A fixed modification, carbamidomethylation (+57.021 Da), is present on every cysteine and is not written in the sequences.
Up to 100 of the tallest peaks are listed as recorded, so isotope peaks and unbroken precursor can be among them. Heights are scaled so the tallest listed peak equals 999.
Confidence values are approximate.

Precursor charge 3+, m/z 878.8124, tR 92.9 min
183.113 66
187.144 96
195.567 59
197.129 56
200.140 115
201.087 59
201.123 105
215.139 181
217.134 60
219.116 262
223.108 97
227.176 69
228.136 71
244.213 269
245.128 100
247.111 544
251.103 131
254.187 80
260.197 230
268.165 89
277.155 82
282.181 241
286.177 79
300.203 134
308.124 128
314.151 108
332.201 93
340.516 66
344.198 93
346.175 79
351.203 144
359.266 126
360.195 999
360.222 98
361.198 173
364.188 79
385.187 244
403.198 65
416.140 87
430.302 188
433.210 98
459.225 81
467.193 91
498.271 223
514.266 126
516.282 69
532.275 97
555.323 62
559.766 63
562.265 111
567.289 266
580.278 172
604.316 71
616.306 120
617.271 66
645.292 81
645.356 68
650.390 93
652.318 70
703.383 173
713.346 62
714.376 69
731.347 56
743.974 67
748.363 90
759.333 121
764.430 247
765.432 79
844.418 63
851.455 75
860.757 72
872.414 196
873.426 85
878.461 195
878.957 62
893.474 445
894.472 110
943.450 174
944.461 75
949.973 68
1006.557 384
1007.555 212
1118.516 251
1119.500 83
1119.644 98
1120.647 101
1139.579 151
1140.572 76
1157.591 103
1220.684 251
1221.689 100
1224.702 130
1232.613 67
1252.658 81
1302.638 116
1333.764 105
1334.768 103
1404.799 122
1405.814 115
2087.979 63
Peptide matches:
1. M[Oxidation]VIPFVNGENIAITLLENGYAVLK (confidence 99%)
Modified residues: oxidation on M1
Molecular formula: C121H196N28O35S
Mass error: +0.6 ppm
Matched intensity: 43%
Bonds covered: 15 of 23
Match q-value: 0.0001
Observed mass: 2633.415 Da
Order not fixed by the main ion series: M1-V2, P4-F5, N7-I11, G19-Y20, L23-K24
Peaks accounted for:
ion	m/z
b2-CH4SO	183.11
a2	219.12
b2	247.11
y2	260.20
internal AIT-H2O	268.17
internal AIT	286.18
a3	332.20
internal PFV	344.20
y3	359.27
b3	360.20
b3 iso1	361.20
y4	430.30
b5	604.32
y6	650.39
b6	703.38
y7	764.43
y7 iso1	765.43
y8	893.47
y8 iso1	894.47
y9	1006.56
y9 iso1	1007.56
y10	1119.64
y10 iso1	1120.65
y11	1220.68
y11 iso1	1221.69
y12	1333.76
y12 iso1	1334.77
y13	1404.80
y13 iso1	1405.81

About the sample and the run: Organism of origin: Entamoeba histolytica HM-1:IMSS. The sample: strain: HM-1:IMSS; material: trophozoites; genotype: empty vector (pEhEx-HA mock); treatment: DSP crosslinking; medium: BIS medium; extract: anti-HA co-immunoprecipitation eluate. The protein sample was treated with trypsin for digestion. MS/MS acquired on Orbitrap Fusion Lumos.